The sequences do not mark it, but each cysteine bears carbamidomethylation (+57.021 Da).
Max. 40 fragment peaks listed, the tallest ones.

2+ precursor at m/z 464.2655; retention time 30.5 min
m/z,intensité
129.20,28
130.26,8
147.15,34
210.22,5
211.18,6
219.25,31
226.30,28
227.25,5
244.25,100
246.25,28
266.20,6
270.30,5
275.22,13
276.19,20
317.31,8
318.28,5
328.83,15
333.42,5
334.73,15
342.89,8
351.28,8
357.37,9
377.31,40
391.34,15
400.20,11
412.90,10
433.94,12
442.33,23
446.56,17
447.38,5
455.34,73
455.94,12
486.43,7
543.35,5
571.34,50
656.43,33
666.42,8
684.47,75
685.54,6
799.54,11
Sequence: [+42.0106]-RKDELPK
Reliability: 0.85
Alternatives: anything else (0.15)
Theoretical neutral mass: 926.5185 Da | Mass error: -2.2 ppm | Share of listed intensity explained: 58% | Cleavages seen: 4 of 6 | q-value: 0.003 | Precursor neutral mass: 926.516 Da
What each peak is:
m/z 129.20: y(1)-H2O
m/z 147.15: y(1)
m/z 226.30: y(2)-H2O
m/z 244.25: y(2)
m/z 342.89: b(5) 2+
m/z 357.37: y(3)
m/z 391.34: b(6) 2+
m/z 442.33: b(3)
m/z 455.34: parent-H2O 2+
m/z 486.43: y(4)
m/z 543.35: a(4)
m/z 571.34: b(4)
m/z 666.42: b(5)-H2O
m/z 684.47: b(5)
m/z 685.54: b(5) isotope

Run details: Recorded for this sample: organism: Salmonella enterica serovar Typhimurium; material: cells; medium: M9CA medium with glucose. Digest: trypsin. Instrument = Orbitrap Fusion Lumos. Low-resolution MS/MS; allow 0.5 m/z on fragment masses.